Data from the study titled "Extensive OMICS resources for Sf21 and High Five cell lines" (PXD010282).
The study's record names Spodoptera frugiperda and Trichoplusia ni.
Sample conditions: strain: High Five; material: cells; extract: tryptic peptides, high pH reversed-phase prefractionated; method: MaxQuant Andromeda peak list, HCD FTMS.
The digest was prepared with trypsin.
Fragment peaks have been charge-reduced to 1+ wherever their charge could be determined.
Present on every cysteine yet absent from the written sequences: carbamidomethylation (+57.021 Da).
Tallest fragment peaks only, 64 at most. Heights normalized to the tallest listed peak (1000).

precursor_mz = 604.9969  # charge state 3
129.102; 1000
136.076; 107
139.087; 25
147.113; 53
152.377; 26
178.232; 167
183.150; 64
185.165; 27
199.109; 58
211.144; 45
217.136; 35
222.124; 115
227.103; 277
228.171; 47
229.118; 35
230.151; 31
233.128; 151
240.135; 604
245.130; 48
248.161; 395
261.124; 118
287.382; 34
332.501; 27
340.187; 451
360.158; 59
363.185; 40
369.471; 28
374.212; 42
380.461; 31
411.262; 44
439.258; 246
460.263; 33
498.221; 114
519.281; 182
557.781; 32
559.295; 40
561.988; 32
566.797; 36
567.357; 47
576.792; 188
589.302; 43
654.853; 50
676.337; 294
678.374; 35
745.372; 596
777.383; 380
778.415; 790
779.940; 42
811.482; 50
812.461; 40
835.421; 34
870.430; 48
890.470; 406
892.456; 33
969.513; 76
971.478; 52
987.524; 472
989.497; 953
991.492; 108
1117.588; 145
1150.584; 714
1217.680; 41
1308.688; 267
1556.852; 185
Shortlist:
1) EKPELVKPFPEGVDTK (confidence 0.99)
Molecular formula: C83H133N19O26 | Theoretical neutral mass: 1811.9669 Da | Precursor error: +1.1 ppm | Matched intensity: 56% | Bond coverage: 9 of 15 | Order not shown by the fragments: E1-K2, P3-V6, P10-E11, G12-V13
Assigned peaks:
129.102; 1000 = y1-H2O+
136.076; 107 = none
139.087; 25 = none
147.113; 53 = y1+
152.377; 26 = none
178.232; 167 = none
183.150; 64 = none
185.165; 27 = none
199.109; 58 = internal PE-CO
211.144; 45 = none
217.136; 35 = none
222.124; 115 = none
227.103; 277 = internal PE
228.171; 47 = internal VK
229.118; 35 = none
230.151; 31 = a2+
233.128; 151 = none
240.135; 604 = b2-H2O+
245.130; 48 = internal PF
248.161; 395 = y2+
261.124; 118 = none
287.382; 34 = none
332.501; 27 = none
340.187; 451 = b6-NH3++
360.158; 59 = none
363.185; 40 = y3+
369.471; 28 = none
374.212; 42 = none
380.461; 31 = none
411.262; 44 = none
439.258; 246 = internal PELV
460.263; 33 = none
498.221; 114 = internal PEGVD
519.281; 182 = y5+
557.781; 32 = none
559.295; 40 = y10++
561.988; 32 = none
566.797; 36 = none
567.357; 47 = none
576.792; 188 = none
589.302; 43 = none
654.853; 50 = none
676.337; 294 = none
678.374; 35 = b6-H2O+
745.372; 596 = y7+
777.383; 380 = none
778.415; 790 = y14++
779.940; 42 = none
811.482; 50 = none
812.461; 40 = none
835.421; 34 = none
870.430; 48 = none
890.470; 406 = none
892.456; 33 = y8+
969.513; 76 = none
971.478; 52 = y9-H2O+
987.524; 472 = none
989.497; 953 = y9+
991.492; 108 = none
1117.588; 145 = y10+
1150.584; 714 = none
1217.680; 41 = none
1308.688; 267 = none
1556.852; 185 = none